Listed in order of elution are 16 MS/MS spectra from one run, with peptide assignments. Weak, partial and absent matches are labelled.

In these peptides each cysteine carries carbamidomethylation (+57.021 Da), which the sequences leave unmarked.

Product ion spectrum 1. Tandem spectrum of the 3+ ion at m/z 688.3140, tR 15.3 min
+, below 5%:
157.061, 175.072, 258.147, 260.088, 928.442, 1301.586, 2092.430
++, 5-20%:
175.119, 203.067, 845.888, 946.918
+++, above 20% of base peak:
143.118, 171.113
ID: AVSDGSDLDEEQTAEANRR (0.60) or something unlisted (0.40)
Observed mass: 2061.920 Da
Explained peaks:
mz,ion
143.12,a_2
171.11,b_2
175.07,internal-SD-CO
175.12,y_1
203.07,internal-SD
258.15,b_3
260.09,internal-SDG
845.89,y_15^2
946.92,y_17^2
1301.59,y_11-NH3

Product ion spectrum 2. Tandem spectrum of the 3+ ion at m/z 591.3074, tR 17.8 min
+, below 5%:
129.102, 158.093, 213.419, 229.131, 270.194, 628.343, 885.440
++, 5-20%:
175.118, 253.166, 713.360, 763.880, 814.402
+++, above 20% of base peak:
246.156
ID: LRASAEADAIRAEGDAR (0.90)
Mods: none
Precursor mass error: +1.7 ppm
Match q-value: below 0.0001
Observed mass: 1770.900 Da
Explained peaks:
mz,ion
158.09,y_1-NH3
175.12,y_1
229.13,y_2-NH3
246.16,y_2
253.17,b_2-NH3
270.19,b_2
628.34,b_6
763.88,b_15^2
814.40,b_8
885.44,b_9

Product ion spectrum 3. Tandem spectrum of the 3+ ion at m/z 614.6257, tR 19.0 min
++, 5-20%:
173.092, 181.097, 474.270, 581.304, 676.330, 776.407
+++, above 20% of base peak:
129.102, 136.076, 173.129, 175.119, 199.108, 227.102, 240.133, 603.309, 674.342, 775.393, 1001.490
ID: EKATYTM(ox)PETAEEVAR (0.90)
Mods: oxidation on M7
Precursor mass error: +2.2 ppm
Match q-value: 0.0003
Observed mass: 1840.855 Da
Explained peaks:
mz,ion
136.08,imm Y
173.09,internal-AT
175.12,y_1
199.11,internal-PE-CO
227.10,internal-PE
240.13,b_2-H2O
474.27,y_4
603.31,y_5
674.34,y_6
676.33,b_6-H2O
775.39,y_7
1001.49,y_9

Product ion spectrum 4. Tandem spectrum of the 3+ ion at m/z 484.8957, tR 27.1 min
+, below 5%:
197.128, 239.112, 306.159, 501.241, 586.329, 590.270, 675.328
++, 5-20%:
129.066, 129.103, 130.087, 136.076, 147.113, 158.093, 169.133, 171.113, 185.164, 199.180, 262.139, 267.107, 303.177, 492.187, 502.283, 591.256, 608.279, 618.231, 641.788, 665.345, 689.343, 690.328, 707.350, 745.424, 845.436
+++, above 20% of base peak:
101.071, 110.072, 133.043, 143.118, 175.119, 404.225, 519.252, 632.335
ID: GLCEGRDYPVMR (0.90)
Mods: only the fixed ones
Precursor mass error: +0.2 ppm
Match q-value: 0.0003
From protein: Phosphoribosylformylglycinamidine synthase subunit PurL (purL, A0AAJ5VBL7)
Observed mass: 1451.665 Da
Explained peaks:
mz,ion
133.04,imm C(cam)
136.08,imm Y
143.12,a_2
158.09,y_1-NH3
171.11,b_2
175.12,y_1
306.16,y_2
502.28,y_4
641.79,y_10^2
665.35,y_5
Looks chimeric with: QQHDVVIIDTAGR/3 at m/z 484.59, with y_3 303.18, y_4 404.23, y_5 519.25, b_5 608.28, y_6 632.34, b_6 707.35, y_7 745.42

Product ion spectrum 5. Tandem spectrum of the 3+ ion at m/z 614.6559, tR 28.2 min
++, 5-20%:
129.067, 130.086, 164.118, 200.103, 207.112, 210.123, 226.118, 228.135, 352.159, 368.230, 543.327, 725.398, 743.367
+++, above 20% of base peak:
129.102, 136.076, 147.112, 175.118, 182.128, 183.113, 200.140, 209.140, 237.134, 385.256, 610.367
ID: QVAYNKENGIDPQPLR (0.90)
Mods: none
Precursor mass error: +1.5 ppm
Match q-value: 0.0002
Observed mass: 1840.946 Da
Explained peaks:
mz,ion
136.08,imm Y
175.12,y_1
200.14,a_2
210.12,b_2-H2O
226.12,internal-PQ
228.14,b_2
368.23,y_3-NH3
385.26,y_3
610.37,y_5
725.40,y_6

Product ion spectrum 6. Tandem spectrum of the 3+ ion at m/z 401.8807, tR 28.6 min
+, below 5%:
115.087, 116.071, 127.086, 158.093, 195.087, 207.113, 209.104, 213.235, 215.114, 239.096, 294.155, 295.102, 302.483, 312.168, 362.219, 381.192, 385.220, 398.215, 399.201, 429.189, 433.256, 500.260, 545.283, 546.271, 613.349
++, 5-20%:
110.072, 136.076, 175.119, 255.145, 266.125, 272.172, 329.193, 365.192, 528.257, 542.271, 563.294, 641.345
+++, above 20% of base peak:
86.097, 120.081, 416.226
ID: VGHAYLFSGPR (0.99)
Mods: none
Precursor mass error: +0.5 ppm
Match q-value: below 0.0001
Observed mass: 1202.620 Da
Explained peaks:
mz,ion
86.10,imm L/I
110.07,imm H
120.08,imm F
136.08,imm Y
158.09,y_1-NH3
175.12,y_1
195.09,internal-GH
209.10,internal-HA
255.15,y_2-NH3
266.13,internal-GHA
272.17,y_2
294.16,b_3
312.17,y_3-NH3
329.19,y_3
365.19,b_4
398.22,y_4-H2O
399.20,y_4-NH3
416.23,y_4
429.19,internal-GHAY
500.26,a_5
528.26,b_5
545.28,y_5-H2O
546.27,y_5-NH3
563.29,y_5
613.35,a_6
641.35,b_6

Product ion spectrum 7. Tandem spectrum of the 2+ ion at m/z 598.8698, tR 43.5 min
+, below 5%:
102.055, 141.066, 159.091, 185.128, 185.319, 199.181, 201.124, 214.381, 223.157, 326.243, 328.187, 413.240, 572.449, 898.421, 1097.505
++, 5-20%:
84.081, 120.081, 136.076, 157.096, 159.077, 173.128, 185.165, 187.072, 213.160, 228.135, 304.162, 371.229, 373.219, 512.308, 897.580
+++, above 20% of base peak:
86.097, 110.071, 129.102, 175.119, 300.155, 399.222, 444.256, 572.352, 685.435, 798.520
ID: ADLVLLKAPTR (0.99)
Mods: none
Precursor mass error: -3.2 ppm
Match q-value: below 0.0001
Observed mass: 1195.725 Da
Explained peaks:
mz,ion
84.08,imm K-NH3
86.10,imm L/I
159.08,a_2
175.12,y_1
185.17,internal-LV-CO
187.07,b_2
213.16,internal-LV
300.16,b_3
326.24,internal-LVL
328.19,internal-DLV
371.23,a_4
373.22,y_3
399.22,b_4
444.26,y_4
512.31,b_5
572.35,y_5
685.44,y_6
798.52,y_7
897.58,y_8

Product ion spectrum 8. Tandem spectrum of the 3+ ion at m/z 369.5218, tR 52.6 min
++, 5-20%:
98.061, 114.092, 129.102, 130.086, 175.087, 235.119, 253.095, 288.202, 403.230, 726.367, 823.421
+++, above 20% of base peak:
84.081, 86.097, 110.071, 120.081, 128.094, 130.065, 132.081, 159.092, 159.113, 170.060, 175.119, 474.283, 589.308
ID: WPPHDWLR (0.99)
Mods: none
Precursor mass error: -2.0 ppm
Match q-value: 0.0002
Observed mass: 1105.544 Da
Explained peaks:
mz,ion
86.10,imm L/I
110.07,imm H
159.09,imm W
175.12,y_1
288.20,y_2
474.28,y_3
589.31,y_4
726.37,y_5
823.42,y_6

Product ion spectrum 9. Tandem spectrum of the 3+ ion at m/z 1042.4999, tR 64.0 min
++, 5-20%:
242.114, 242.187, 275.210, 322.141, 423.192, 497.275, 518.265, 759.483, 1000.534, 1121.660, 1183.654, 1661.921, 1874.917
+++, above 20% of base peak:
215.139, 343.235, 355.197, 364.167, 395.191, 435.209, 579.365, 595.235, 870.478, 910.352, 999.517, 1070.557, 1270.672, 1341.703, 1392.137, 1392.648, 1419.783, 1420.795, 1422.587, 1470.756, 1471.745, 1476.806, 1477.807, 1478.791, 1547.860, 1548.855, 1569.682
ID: TLKPEKDGLFGEQIFGPSRDWECACGK (0.90)
Mods: only the fixed ones
Precursor mass error: +1.0 ppm
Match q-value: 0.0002
Observed mass: 3124.478 Da
Explained peaks:
mz,ion
215.14,b_2
242.11,internal-GPS
343.24,b_3
355.20,internal-KPE
364.17,y_3
435.21,y_4
518.27,internal-EQIF
595.24,y_5
910.35,y_7
1392.14,y_24^2
1392.65,y_24^2 13C
1422.59,y_12
1569.68,y_13

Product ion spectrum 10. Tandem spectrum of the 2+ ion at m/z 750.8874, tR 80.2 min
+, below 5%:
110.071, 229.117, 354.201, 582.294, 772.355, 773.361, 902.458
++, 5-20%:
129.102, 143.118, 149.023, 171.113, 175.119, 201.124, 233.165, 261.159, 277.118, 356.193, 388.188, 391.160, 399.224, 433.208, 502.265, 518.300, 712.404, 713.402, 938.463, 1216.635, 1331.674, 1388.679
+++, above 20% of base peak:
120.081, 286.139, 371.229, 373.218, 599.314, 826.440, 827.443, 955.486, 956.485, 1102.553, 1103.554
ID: LGDLFENLPEPTR (0.99)
Mods: none
Precursor mass error: -1.2 ppm
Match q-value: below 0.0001
Observed mass: 1499.760 Da
Explained peaks:
mz,ion
120.08,imm F
143.12,a_2
171.11,b_2
175.12,y_1
201.12,internal-DL-CO
229.12,internal-DL
233.17,internal-LF-CO
261.16,internal-LF
277.12,internal-FE
286.14,b_3
356.19,y_3-NH3
371.23,a_4
373.22,y_3
391.16,internal-FEN
399.22,b_4
433.21,internal-GDLF
502.27,y_4
582.29,y_5-NH3
599.31,y_5
712.40,y_6
772.36,b_7-NH3
826.44,y_7
902.46,b_8
938.46,y_8-NH3
955.49,y_8
1102.55,y_9

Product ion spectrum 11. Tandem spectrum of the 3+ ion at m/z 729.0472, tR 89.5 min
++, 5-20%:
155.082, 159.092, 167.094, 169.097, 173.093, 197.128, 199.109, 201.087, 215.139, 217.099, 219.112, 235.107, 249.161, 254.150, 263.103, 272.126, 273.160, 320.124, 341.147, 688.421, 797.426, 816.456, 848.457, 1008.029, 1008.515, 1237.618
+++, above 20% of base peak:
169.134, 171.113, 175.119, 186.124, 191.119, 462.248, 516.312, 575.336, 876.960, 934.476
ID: VAFDGPAAEIIRENADELVR (0.90)
Mods: none
Precursor mass error: +1.0 ppm
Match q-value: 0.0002
Observed mass: 2184.120 Da
Explained peaks:
mz,ion
155.08,internal-GP
169.10,internal-PA
171.11,b_2
173.09,internal-AE-CO
175.12,y_1
191.12,internal-AF-CO
201.09,internal-AE
219.11,internal-AF
235.11,internal-FD-CO
263.10,internal-FD
272.13,internal-AAE
320.12,internal-FDG
341.15,internal-DGPA
516.31,y_4
848.46,y_15^2
876.96,y_16^2
934.48,y_17^2
1008.03,y_18^2

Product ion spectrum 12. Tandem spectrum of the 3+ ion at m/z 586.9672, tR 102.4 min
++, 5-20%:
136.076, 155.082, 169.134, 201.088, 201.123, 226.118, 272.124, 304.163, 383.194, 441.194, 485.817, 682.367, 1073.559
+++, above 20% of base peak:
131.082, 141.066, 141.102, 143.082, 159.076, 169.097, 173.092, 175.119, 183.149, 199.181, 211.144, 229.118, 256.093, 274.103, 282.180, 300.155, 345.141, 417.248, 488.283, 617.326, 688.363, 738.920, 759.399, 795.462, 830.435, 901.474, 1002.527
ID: GTDAIDLATAAAAEAIER (0.99)
Mods: none
Precursor mass error: +0.1 ppm
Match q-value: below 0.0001
Observed mass: 1757.880 Da
Explained peaks:
mz,ion
131.08,a_2
141.07,b_2-H2O
143.08,internal-AA
155.08,internal-AT-H2O
159.08,b_2
173.09,internal-AT
175.12,y_1
201.09,internal-AE
201.12,internal-ID-CO
229.12,internal-ID
256.09,b_3-H2O
272.12,internal-AAE
274.10,b_3
300.16,internal-DAI
304.16,y_2
345.14,b_4
417.25,y_3
488.28,y_4
617.33,y_5
688.36,y_6
759.40,y_7
830.44,y_8
901.47,y_9
1002.53,y_10
1073.56,y_11

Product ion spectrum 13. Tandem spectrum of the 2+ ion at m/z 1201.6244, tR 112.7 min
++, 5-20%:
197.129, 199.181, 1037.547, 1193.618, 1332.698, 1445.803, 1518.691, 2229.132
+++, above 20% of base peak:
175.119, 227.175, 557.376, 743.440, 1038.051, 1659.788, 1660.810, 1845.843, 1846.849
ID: NVDGTDREALFAALADADAVLVR (0.60) or something unlisted (0.40)
Observed mass: 2401.234 Da
Explained peaks:
mz,ion
175.12,y_1
557.38,y_5
743.44,y_7
1037.55,y_20^2
1659.79,b_16
1845.84,b_18

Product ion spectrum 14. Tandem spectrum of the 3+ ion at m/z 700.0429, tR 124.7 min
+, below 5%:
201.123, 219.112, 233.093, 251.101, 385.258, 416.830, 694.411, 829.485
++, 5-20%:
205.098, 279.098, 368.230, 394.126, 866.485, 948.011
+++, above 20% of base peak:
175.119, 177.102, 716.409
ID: GFYDDIFAALRIPYAPIR (0.90)
Mods: none
Precursor mass error: +1.0 ppm
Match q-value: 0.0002
Observed mass: 2097.107 Da
Explained peaks:
mz,ion
175.12,y_1
177.10,a_2
205.10,b_2
219.11,internal-FA
251.10,internal-YD-CO
279.10,internal-YD
368.23,y_3-NH3
385.26,y_3
394.13,internal-YDD
694.41,y_12^2
716.41,y_6
829.49,y_7

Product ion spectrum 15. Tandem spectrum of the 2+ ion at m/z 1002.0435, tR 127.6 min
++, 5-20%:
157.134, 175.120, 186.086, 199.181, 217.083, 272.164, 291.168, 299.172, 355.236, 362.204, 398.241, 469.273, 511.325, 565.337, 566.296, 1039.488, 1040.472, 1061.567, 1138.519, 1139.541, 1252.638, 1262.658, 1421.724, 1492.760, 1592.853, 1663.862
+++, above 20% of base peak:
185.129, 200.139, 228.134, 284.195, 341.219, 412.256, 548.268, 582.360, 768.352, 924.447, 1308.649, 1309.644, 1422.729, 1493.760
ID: NLIAVAIGIVDGVGYGENTK (0.99)
Mods: none
Precursor mass error: -0.5 ppm
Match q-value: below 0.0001
Observed mass: 2002.072 Da
Explained peaks:
mz,ion
157.13,internal-IA-CO
185.13,internal-IA
200.14,a_2
228.13,b_2
284.20,internal-IAV
341.22,b_3
355.24,internal-IAVA
362.20,y_3
412.26,b_4
511.33,b_5
548.27,y_5
565.34,b_6-NH3
582.36,b_6
768.35,y_7
924.45,y_9
1308.65,y_13
1421.72,y_14
1492.76,y_15

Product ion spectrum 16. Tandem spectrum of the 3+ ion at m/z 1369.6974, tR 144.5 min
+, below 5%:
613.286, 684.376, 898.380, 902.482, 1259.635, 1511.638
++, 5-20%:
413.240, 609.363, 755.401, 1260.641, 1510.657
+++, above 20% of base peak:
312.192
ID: AWIEALAFTANAPSGLYLVPEPAESGTEPGTEEVPVTPPV (0.60) or something unlisted (0.40)
Observed mass: 4106.070 Da
Explained peaks:
mz,ion
312.19,y_3
413.24,y_4
609.36,y_6
613.29,internal-PGTEEV
684.38,b_6
755.40,b_7
902.48,b_8
1259.64,b_12

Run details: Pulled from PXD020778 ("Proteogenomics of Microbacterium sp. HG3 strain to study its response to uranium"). This one is from Microbacterium sp. Sample conditions: strain: HG3. The sample was digested using trypsin. Mass spectrometer used: Q Exactive HF.